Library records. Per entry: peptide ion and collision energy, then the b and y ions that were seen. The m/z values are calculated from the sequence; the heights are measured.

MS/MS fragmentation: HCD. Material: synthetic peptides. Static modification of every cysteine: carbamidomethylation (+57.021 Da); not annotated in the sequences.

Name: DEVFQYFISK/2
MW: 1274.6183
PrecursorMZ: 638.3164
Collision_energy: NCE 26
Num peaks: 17
147.113 3 y1
234.145 16 y2
245.077 97 b2
344.145 33 b3
347.229 8 y3
466.747 6 y7²⁺
491.214 4 b4
494.297 10 y4
516.282 7 y8²⁺
619.272 2 b5
657.361 25 y5
782.336 3 b6
785.419 38 y6
929.404 2 b7
932.488 100 y7
1031.556 35 y8
1042.488 1 b8

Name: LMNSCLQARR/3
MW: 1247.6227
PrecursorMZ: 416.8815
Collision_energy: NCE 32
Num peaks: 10
175.119 21 y1
245.132 3 b2
322.204 2 y5²⁺
402.219 5 y6²⁺
445.735 19 y7²⁺
502.756 100 y8²⁺
530.316 2 y4
568.277 72 y9²⁺
643.400 2 y5
803.430 1 y6

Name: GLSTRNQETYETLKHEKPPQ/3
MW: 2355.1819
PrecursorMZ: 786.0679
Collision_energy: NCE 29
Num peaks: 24
147.076 8 y1
235.142 8 y4²⁺
244.129 36 y2
341.182 100 y3
368.193 11 y6²⁺
432.240 6 y7²⁺
469.277 8 y4
539.306 6 y9²⁺
598.320 6 y5
640.299 3 b11²⁺
690.823 3 b12²⁺
735.378 22 y6
863.473 8 y7
886.438 6 b8
944.463 19 b16²⁺
987.485 8 b9
999.506 6 y16²⁺
1008.511 47 b17²⁺
1057.037 8 b18²⁺
1150.549 6 b10
1279.591 8 b11
1380.639 6 b12
1493.723 8 b13
1621.818 8 b14

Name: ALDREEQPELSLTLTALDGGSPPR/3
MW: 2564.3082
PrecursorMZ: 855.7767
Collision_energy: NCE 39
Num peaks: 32
175.119 18 y1
185.128 4 b2
272.172 7 y2
300.155 2 b3
369.224 53 y3
421.704 6 b7²⁺
456.257 15 y4
470.230 7 b8²⁺
513.278 8 y5
534.751 13 b9²⁺
570.299 100 y6
585.299 4 b5
591.293 6 b10²⁺
634.810 6 b11²⁺
685.326 43 y7
714.342 31 b6
741.875 3 b13²⁺
798.410 35 y8
842.400 98 b7
869.448 31 y9
926.494 5 y18²⁺
939.453 2 b8
970.495 43 y10
1068.496 48 b9
1083.579 17 y11
1181.580 16 b10
1184.627 19 y12
1268.612 13 b11
1297.711 2 y13
1381.696 5 b12
1384.743 5 y14
1482.743 4 b13

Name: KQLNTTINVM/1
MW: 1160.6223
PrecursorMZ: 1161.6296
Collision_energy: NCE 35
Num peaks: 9
249.127 7 y2
257.161 31 b2
370.245 79 b3
484.288 46 b4
585.336 45 b5
686.383 80 b6
799.467 100 b7
913.510 73 b8
1012.579 54 b9

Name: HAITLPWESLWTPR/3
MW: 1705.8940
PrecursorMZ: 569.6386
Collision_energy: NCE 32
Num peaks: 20
175.119 8 y1
209.103 16 b2
272.172 3 y2
317.190 12 b6²⁺
322.187 10 b3
373.219 4 y3
410.229 5 b7²⁺
423.235 22 b4
474.751 6 b8²⁺
536.319 100 b5
559.299 19 y4
586.298 1 y9²⁺
633.372 12 b6
672.383 5 y5
759.415 18 y6
819.451 17 b7
888.457 10 y7
948.494 3 b8
1035.526 4 b9
1074.537 3 y8

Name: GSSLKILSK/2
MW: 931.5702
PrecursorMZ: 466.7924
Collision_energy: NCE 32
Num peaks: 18
145.061 33 b2
147.113 74 y1
232.093 12 b3
234.145 100 y2
294.708 5 y5²⁺
345.177 17 b4
347.229 46 y3
351.250 17 y6²⁺
394.766 89 y7²⁺
438.282 56 y8²⁺
460.313 56 y4
473.272 12 b5
586.356 47 b6
588.408 77 y5
699.440 32 b7
701.492 42 y6
786.472 17 b8
788.524 45 y7

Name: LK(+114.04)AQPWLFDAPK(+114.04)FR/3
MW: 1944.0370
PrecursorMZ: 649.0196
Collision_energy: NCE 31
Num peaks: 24
175.119 5 y1
278.166 3 b4²⁺
322.187 6 y2
326.692 5 b5²⁺
331.193 33 y4²⁺
356.229 7 b2
366.711 10 y5²⁺
419.732 24 b6²⁺
424.225 2 y6²⁺
427.266 5 b3
476.274 9 b7²⁺
497.759 5 y7²⁺
555.325 50 b4
564.325 7 y3
652.378 25 b5
661.378 100 y4
695.867 5 y10²⁺
732.415 73 y5
838.457 47 b6
847.442 81 y6
951.541 23 b7
994.510 93 y7
1107.595 36 y8
1293.674 2 y9

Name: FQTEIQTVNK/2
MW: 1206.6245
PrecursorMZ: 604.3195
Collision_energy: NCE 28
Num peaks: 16
147.113 8 y1
261.156 12 y2
276.134 42 b2
360.224 4 y3
377.182 7 b3
461.272 12 y4
506.225 3 b4
530.785 2 y9²⁺
589.330 14 y5
619.309 2 b5
702.414 17 y6
747.367 1 b6
831.457 18 y7
932.505 100 y8
1060.563 3 y9
1061.526 2 b9